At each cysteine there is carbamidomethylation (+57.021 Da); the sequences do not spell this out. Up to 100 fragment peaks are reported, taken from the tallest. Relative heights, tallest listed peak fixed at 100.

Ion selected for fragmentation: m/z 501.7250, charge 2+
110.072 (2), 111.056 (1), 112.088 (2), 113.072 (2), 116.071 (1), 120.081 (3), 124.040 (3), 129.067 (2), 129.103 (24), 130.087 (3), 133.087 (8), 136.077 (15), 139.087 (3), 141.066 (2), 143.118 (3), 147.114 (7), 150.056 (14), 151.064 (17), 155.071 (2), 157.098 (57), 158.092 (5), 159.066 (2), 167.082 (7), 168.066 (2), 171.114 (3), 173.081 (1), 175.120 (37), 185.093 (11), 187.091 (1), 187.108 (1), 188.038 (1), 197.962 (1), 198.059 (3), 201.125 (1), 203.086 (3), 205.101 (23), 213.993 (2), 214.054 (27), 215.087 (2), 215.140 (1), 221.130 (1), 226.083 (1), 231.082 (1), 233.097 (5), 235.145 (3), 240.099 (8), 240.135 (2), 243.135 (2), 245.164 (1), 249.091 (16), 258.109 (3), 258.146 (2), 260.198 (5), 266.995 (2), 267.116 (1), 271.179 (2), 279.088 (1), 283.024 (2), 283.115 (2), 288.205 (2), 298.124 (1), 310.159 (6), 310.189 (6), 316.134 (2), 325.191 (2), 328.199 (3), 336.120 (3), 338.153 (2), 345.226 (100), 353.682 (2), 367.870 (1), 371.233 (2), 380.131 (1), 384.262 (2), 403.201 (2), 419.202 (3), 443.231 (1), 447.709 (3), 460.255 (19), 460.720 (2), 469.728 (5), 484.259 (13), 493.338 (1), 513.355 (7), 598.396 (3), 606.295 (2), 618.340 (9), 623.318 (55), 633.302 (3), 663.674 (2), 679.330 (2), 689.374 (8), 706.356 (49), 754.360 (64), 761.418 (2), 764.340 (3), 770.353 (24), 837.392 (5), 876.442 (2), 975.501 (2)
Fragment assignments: y1+ at 175.12 | y2+ at 288.21 | y3+ at 345.23 | y4+ at 460.26 | y5+ at 623.32 | y6+ at 754.36 | b2+ at 249.09 | b3+ at 380.13 | y1-NH3+ at 158.09 | y2-NH3+ at 271.18 | y3-NH3+ at 328.20 | y4-NH3+ at 443.23 | y5-NH3+ at 606.30 | y7-CH4SO+ at 837.39 | b2-CH4SO+ at 185.09 | b2-H2O+ at 231.08 | b3-CH4SO+ at 316.13 | precursor-CH4SO++ at 469.73 | int. GI-CO at 143.12 | int. GI at 171.11 | int. YDG at 336.12 | immonium R-NH3 at 112.09 | immonium Y at 136.08
Top candidate: TM[Oxidation]MYDGIR (likely, 75%) / TMM[Oxidation]YDGIR (unlikely, 20%)
Source protein: RalA-binding protein 1 (RALBP1, Q15311)
Position in protein: 201-208

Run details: The specimen is from Homo sapiens. enzyme=trypsin. MS2 fragmentation method: HCD.